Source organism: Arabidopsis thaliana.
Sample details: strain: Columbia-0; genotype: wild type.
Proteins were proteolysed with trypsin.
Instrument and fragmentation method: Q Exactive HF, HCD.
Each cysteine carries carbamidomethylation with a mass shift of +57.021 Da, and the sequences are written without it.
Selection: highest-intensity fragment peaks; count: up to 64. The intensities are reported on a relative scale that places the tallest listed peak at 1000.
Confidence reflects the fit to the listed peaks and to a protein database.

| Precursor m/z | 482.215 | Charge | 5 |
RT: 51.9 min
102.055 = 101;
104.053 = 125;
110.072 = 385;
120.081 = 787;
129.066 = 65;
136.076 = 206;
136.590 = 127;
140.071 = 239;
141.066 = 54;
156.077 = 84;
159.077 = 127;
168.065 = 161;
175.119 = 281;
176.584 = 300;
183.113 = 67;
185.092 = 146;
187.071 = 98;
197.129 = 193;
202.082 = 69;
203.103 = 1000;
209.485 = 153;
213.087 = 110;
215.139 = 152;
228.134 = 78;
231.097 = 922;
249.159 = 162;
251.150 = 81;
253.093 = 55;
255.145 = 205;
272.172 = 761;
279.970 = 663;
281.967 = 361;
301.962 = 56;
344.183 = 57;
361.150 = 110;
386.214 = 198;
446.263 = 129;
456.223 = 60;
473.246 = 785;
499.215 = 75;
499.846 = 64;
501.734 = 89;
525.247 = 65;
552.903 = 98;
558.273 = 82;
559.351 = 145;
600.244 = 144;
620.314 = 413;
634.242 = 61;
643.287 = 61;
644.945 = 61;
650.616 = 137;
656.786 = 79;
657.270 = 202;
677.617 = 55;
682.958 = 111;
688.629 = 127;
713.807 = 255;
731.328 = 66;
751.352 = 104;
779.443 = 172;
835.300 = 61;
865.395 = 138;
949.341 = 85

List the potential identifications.
TEINSDDHQHDIHNMFSNPR (0.99)

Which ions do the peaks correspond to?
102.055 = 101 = imm E;
104.053 = 125 = imm M;
110.072 = 385 = imm H;
120.081 = 787 = imm F;
129.066 = 65 = ?;
136.076 = 206 = ?;
136.590 = 127 = y2++;
140.071 = 239 = ?;
141.066 = 54 = ?;
156.077 = 84 = ?;
159.077 = 127 = ?;
168.065 = 161 = ?;
175.119 = 281 = y1;
176.584 = 300 = ?;
183.113 = 67 = ?;
185.092 = 146 = ?;
187.071 = 98 = ?;
197.129 = 193 = ?;
202.082 = 69 = int(NS);
203.103 = 1000 = a2;
209.485 = 153 = ?;
213.087 = 110 = b2-H2O;
215.139 = 152 = ?;
228.134 = 78 = int(IN);
231.097 = 922 = b2;
249.159 = 162 = ?;
251.150 = 81 = int(IH);
253.093 = 55 = int(DH);
255.145 = 205 = y2-NH3;
272.172 = 761 = y2;
279.970 = 663 = ?;
281.967 = 361 = ?;
301.962 = 56 = ?;
344.183 = 57 = b3;
361.150 = 110 = ?;
386.214 = 198 = y3;
446.263 = 129 = ?;
456.223 = 60 = y4-NH3;
473.246 = 785 = y4;
499.215 = 75 = ?;
499.846 = 64 = ?;
501.734 = 89 = y8++;
525.247 = 65 = ?;
552.903 = 98 = b14+++;
558.273 = 82 = y9++;
559.351 = 145 = ?;
600.244 = 144 = ?;
620.314 = 413 = y5;
634.242 = 61 = ?;
643.287 = 61 = ?;
644.945 = 61 = ?;
650.616 = 137 = y16+++;
656.786 = 79 = ?;
657.270 = 202 = ?;
677.617 = 55 = ?;
682.958 = 111 = ?;
688.629 = 127 = y17+++;
713.807 = 255 = ?;
731.328 = 66 = ?;
751.352 = 104 = y6;
779.443 = 172 = ?;
835.300 = 61 = ?;
865.395 = 138 = y7;
949.341 = 85 = ?